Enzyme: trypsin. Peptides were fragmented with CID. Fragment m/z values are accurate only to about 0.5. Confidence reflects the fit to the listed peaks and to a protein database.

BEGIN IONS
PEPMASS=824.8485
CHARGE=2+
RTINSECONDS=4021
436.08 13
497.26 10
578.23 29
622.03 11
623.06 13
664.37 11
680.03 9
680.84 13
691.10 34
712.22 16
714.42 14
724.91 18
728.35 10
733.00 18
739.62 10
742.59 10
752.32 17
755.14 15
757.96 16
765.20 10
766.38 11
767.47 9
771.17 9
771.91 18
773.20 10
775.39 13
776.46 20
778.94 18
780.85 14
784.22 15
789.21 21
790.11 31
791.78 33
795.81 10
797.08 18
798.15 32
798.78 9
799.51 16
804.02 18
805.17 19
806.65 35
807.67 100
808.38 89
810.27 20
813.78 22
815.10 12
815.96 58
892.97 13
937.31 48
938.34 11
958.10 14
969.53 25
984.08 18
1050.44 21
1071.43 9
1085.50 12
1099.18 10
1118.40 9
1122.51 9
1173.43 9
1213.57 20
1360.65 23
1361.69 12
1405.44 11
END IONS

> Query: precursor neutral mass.
Subtract 1.00728 from the m/z and multiply the result by 2: 1647.682 Da.

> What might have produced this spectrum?
C(+57.02)QFYLDMLNEC(+57.02)R
Match probability: 99%

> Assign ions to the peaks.
815.96: prec-H2O²⁺; 937.31: y7; 691.10: y5; 578.23: y4; 1360.65: y10; 1050.44: y8; 1213.57: y9; 810.27: b6-NH3; 712.22: b5; 436.08: b3; 680.84: y10²⁺; 1361.69: y10+i; 938.34: y7+i; 1071.43: b8

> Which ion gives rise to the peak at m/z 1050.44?
That's y8 at m/z 1050.44, in other words the last 8 residues (LDMLNECR), charge 1+.

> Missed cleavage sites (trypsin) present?
No missed sites.